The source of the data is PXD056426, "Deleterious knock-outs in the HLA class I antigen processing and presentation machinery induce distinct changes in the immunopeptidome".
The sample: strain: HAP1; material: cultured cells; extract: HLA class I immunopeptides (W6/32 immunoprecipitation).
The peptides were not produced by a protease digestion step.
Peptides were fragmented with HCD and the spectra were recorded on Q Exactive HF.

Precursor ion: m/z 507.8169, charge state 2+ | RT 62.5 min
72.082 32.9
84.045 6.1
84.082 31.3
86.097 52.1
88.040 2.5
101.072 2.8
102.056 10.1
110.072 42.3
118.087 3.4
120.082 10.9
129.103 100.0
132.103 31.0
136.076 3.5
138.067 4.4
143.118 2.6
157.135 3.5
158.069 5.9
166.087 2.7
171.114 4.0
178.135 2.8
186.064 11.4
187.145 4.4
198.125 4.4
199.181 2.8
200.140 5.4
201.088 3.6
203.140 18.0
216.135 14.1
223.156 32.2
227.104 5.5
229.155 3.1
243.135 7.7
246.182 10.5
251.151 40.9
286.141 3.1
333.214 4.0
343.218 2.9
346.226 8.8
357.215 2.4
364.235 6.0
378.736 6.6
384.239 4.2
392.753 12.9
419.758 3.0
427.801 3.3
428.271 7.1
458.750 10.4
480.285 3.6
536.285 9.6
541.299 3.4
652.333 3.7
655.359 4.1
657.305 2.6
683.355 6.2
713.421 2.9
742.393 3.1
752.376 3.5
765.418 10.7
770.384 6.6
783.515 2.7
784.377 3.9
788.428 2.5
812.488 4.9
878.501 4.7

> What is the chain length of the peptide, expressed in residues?
Its length is 9 residues.

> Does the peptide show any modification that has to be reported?
Nope.

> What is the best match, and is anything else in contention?
KLDKDIVAL (confidence 0.98)

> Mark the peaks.
imm. V 72.082; imm. K-NH3 84.082; imm. L/I 86.097; imm. D 88.040; y(1) 132.103; y(2) 203.140; b(3) 357.215; b(6) 713.421; b(7) 812.488
Probably co-isolated: HLIGDFSKV/2 at m/z 508.29, with y(1) 118.087; y(2) 246.182; b(2) 251.151; y(3) 333.214; b(3) 364.235; y(4) 480.285; b(5) 536.285; y(6) 652.333; b(6) 683.355; y(7) 765.418; b(7) 770.384; y(8) 878.501